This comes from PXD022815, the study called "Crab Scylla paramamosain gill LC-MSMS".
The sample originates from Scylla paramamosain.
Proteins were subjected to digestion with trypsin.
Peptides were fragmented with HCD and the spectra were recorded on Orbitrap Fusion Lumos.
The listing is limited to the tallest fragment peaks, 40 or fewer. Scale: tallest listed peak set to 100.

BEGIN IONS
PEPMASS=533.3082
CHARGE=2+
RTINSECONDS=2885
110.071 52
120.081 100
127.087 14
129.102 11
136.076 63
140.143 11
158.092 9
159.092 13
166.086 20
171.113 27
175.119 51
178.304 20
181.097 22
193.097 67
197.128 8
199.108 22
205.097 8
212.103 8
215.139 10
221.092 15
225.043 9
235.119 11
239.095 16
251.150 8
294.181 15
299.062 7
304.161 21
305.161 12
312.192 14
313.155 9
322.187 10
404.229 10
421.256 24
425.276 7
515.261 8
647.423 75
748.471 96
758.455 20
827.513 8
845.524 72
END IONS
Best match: GYPTLIVFR [almost certain]
Chemical formula: C52H80N12O12
Monoisotopic mass: 1064.6019 Da
Share of listed intensity explained: 73%
Protein's organism: Scylla paramamosain
Precursor neutral mass: 1064.602 Da
Order not fixed by the main ion series: G1-Y2
Explained peaks:
175.119 → y1
322.187 → y2
421.256 → y3
647.423 → y5
748.471 → y6
845.524 → y7
221.092 → b2
158.092 → y1-NH3
305.161 → y2-NH3
404.229 → y3-NH3
827.513 → y7-H2O
193.097 → a2
171.113 → PT-CO internal
181.097 → PT-H2O internal
197.128 → TL-H2O internal
199.108 → PT internal
215.139 → TL internal
294.181 → PTL-H2O internal
312.192 → PTL internal
425.276 → PTLI internal
120.081 → imm F
136.076 → imm Y